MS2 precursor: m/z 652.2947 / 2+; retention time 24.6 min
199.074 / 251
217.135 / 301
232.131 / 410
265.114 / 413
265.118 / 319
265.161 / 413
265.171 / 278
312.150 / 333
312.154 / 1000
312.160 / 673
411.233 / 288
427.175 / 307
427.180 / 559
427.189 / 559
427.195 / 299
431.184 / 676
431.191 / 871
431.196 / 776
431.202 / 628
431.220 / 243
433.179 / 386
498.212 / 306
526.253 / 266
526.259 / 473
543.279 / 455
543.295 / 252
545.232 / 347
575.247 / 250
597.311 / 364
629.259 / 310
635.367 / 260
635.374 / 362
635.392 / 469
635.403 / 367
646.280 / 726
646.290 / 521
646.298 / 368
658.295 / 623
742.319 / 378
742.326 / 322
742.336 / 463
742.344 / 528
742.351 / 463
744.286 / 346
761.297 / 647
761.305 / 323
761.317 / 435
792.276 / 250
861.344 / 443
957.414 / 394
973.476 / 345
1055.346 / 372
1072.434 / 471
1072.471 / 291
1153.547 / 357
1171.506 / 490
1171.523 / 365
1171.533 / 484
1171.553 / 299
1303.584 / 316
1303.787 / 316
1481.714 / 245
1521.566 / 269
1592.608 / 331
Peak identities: 232.131 -> y2 +VN, 543.279 -> y5 +PVD, 658.295 -> y6 +D, 973.476 -> y9 +PFA, 575.247 -> b5, 646.280 -> b6 +A, 761.305 -> b7 +D, 957.414 -> b9 +PV, 1072.471 -> b10 +D, 1171.523 -> b11 +V, 526.253 -> y5-NH3, 199.074 -> b2-H2O, 629.259 -> b6-NH3, 744.286 -> b7-NH3, 1303.584 -> prec, 312.154 -> internal-DPV, 427.180 -> internal-DPVD, 431.191 -> internal-PFAD
Candidate: DTNPFADPVDVN (0.99)
Mods: none
Molecular formula: C56H82N14O22
Precursor mass error: +1.6 ppm
Matched intensity: 30%
Bonds covered: 7 of 11
Organism: Homo sapiens
Observed mass: 1302.575 Da

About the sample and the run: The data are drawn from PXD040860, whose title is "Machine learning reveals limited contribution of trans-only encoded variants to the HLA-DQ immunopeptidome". The origin of the sample is Homo sapiens. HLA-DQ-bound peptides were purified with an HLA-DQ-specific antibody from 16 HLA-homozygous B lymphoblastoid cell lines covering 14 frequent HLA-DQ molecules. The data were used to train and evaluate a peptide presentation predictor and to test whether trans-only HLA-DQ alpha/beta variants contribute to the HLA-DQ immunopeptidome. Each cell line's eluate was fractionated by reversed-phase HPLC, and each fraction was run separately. Recorded for this sample: run type: fraction series; strain: IHW09084; material: HLA-homozygous B lymphoblastoid cells; medium: RPMI with 15% fetal bovine serum and sodium pyruvate; extract: HLA-DQ-bound peptides (SPVL3 antibody affinity eluate); fraction: RP-HPLC fraction 21. The peptides were analyzed without enzymatic digestion. Tandem mass spectra were obtained on TripleTOF 5600.